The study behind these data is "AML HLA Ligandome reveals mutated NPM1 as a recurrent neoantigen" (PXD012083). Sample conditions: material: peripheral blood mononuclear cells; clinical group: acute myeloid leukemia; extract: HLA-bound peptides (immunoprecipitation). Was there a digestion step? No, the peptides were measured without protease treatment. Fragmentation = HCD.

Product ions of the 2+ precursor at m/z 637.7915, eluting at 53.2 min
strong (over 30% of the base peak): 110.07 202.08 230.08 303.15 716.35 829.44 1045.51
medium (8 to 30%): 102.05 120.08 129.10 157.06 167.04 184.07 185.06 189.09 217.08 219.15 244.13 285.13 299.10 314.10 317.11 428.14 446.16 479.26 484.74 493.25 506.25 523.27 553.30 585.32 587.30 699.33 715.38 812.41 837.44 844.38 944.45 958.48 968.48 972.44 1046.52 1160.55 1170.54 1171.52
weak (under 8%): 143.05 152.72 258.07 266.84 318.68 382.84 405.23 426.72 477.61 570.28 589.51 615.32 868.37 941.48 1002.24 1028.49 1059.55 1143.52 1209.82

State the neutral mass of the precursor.
1273.568 Da; that is (m/z − 1.00728) times 2.

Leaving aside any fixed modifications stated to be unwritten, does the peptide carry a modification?
No, none to report.

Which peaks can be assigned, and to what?
ion	m/z
y2 +HF	303.15
y4 +RQ	587.30
y5 +E	716.35
y6 +I	829.44
y7 +E	958.48
y8 +S	1045.51
y9 +D	1160.55
b2 +ND	230.08
b3 +S	317.11
b4 +E	446.16
b7 +IER	844.38
b8 +Q	972.44
y2-H2O	285.13
y4-NH3	570.28
y5-NH3	699.33
y6-NH3	812.41
y8-NH3	1028.49
y9-NH3	1143.52
b3-H2O	299.10
b4-H2O	428.14
a2	202.08
a8	944.45
int SE-CO	189.09
int SE	217.08
immonium E	102.05
immonium H	110.07
immonium F	120.08

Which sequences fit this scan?
NDSEIERQHF
Conf.: 0.99

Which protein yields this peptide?
Oxysterol-binding protein-related protein 8 (OSBPL8, Q9BZF1), residues 312 to 321.

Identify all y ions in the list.
y2, y4, y5, y6, y7, y8 and y9.

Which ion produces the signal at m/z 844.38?
Ion: b7. m/z: 844.38. Corresponds to the first 7 residues (NDSEIER), charge 1+.

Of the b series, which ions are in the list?
b2, b3, b4, b7 and b8.